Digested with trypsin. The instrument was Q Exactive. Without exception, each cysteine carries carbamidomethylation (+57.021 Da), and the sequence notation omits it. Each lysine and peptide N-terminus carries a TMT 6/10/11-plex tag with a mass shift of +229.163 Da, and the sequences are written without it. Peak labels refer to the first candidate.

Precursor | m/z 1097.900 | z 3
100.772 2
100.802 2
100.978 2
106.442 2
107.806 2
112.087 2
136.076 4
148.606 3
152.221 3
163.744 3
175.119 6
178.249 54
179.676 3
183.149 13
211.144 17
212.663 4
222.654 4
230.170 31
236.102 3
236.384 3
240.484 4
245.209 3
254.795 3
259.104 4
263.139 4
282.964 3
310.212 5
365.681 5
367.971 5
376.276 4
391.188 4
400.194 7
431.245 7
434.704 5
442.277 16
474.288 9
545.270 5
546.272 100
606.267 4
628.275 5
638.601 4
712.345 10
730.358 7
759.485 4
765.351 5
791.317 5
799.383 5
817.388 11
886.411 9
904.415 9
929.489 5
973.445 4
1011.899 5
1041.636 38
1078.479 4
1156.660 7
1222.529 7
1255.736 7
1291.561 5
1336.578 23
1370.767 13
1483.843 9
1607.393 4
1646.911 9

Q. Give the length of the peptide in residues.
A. A total of 29 residues.

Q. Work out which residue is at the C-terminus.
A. That is arginine (R).

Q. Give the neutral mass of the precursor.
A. (m/z − 1.00728) × 3 = 3290.678 Da.

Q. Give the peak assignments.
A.
  175.119 y1 +R
  442.277 y4 +PLG
  1041.636 y8
  1156.660 y9 +D
  1255.736 y10 +V
  1370.767 y11 +D
  1483.843 y12 +L
  1646.911 y13 +Y
  431.245 b3 +GSG
  546.272 b4 +D
  730.358 b6 +PS
  817.388 b7 +S
  904.415 b8 +S
  1078.479 b10 +SS
  1222.529 b12 +SG
  1336.578 b13 +N
  712.345 b6-H2O
  799.383 b7-H2O
  886.411 b8-H2O
  973.445 b9-H2O
  183.149 PL-CO internal
  211.144 PL internal
  259.104 SGN internal
  263.139 VY internal
  310.212 PLV internal
  112.087 imm R-NH3
  136.076 imm Y
  230.170 cleaved tag

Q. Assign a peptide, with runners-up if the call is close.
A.
- GSGDPSSSSSSGNPLVYLDVDANGKPLGR 99%

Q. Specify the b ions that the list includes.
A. b3, b4, b6, b7, b8, b10, b12 and b13.

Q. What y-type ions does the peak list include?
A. y1, y4, y8, y9, y10, y11, y12 and y13.